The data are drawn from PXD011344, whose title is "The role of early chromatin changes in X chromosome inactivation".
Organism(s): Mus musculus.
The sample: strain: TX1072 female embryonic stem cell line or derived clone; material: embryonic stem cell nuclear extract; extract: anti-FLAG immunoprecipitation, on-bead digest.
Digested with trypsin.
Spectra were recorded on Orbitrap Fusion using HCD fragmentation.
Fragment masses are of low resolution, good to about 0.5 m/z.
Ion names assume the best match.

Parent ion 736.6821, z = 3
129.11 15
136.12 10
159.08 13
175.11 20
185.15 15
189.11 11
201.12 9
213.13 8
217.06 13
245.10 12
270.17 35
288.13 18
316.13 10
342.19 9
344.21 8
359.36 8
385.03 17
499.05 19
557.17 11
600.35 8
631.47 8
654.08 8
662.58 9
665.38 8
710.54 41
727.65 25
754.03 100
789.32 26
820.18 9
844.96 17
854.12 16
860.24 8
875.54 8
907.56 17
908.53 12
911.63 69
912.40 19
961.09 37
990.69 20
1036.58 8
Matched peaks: y_7 = 907.56, y_8 +E = 1036.58, y_12^2 = 754.03, y_14^2 +EA = 854.12, y_15^2 +D = 911.63, y_16^2 +V = 961.09, b_3 +SSL = 288.13, y_2-NH3 = 245.10, b_3-H2O = 270.17, a_4 = 359.36, y_1 or b_2 = 175.11, y_5^2 or b_6^2 = 316.13, b_14^2 or y_13^2 = 789.32, y_7 isotope = 908.53
Peptide call: SSLVDEAPEDEEFEQKISR (high)
Modified residues: none
Precursor mass error: +0.7 ppm
Share of listed intensity explained: 53%
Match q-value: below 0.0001
Protein match: Pericentriolar material 1 protein (Pcm1, Q9R0L6)
Location: 644-662